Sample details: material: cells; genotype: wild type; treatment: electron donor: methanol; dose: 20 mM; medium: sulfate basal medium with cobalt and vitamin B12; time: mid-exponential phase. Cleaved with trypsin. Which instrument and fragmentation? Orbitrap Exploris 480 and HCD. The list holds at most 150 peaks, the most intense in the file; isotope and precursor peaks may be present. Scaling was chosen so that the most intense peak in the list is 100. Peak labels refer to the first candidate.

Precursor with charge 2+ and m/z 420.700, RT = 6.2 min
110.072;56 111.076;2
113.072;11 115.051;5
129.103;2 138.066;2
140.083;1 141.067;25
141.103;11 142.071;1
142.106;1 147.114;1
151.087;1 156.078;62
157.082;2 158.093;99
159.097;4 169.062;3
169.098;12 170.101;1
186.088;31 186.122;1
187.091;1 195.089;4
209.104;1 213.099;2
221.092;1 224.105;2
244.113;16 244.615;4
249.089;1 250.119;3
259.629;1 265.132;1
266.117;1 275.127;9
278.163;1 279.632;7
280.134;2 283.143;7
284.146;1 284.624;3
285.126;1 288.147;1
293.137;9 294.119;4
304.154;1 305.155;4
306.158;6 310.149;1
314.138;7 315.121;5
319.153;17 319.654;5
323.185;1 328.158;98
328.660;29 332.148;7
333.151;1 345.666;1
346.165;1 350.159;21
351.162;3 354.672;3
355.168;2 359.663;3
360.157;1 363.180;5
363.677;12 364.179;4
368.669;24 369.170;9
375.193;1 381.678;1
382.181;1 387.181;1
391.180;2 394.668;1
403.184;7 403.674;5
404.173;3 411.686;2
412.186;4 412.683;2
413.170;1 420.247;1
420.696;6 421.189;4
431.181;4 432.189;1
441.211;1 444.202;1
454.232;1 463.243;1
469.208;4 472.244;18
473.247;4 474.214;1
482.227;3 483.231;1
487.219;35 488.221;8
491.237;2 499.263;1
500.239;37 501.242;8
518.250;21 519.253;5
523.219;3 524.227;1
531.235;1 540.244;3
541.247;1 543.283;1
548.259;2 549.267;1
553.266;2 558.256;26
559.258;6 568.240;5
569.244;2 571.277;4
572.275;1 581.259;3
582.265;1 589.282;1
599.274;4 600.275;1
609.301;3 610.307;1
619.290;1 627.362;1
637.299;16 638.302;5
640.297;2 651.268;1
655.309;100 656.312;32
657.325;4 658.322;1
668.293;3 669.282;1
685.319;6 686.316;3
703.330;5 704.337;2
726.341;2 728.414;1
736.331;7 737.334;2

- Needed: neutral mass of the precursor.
  Computed: 839.385 Da. Method: (m/z − 1.00728) × 2.

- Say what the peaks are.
  110.072 immonium H
111.076 immonium H M+1
138.066 y1-H2O
141.103 int(AP-CO)
142.106 int(AP-CO) M+1
156.078 y1
157.082 y1 M+1
158.093 a2
159.097 a2 M+1
169.062 b2-NH3
169.098 int(AP)
170.101 int(AP) M+1
186.088 b2
187.091 b2 M+1
195.089 int(HG)
209.104 int(AH)
244.113 y4^2
244.615 y4^2 M+1
265.132 b3-H2O
266.117 b3-NH3
275.127 y2-H2O
279.632 y5^2
280.134 y5^2 M+1
283.143 b3
284.146 b3 M+1
293.137 y2
306.158 int(PAH)
328.158 y6^2
328.660 y6^2 M+1
332.148 y3-H2O
333.151 y3-H2O M+1
350.159 y3
351.162 y3 M+1
363.180 int(PAHG)
363.677 y7^2
364.179 y7^2 M+1
403.184 int(AHGH)
412.186 precursor-NH3^2
412.683 precursor-NH3^2 M+1
420.696 precursor^2
463.243 a5
469.208 y4-H2O
474.214 b5-NH3
487.219 y4
488.221 y4 M+1
491.237 b5
500.239 int(PAHGH)
501.242 int(PAHGH) M+1
531.235 b6-NH3
548.259 b6
549.267 b6 M+1
558.256 y5
559.258 y5 M+1
655.309 y6
656.312 y6 M+1
657.325 a7
668.293 b7-NH3
685.319 b7
726.341 y7

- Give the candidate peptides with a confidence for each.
  NAPAHGHH 0.99

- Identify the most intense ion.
  For m/z 655.309, the assignment is y6: the last 6 residues (PAHGHH), charge 1+.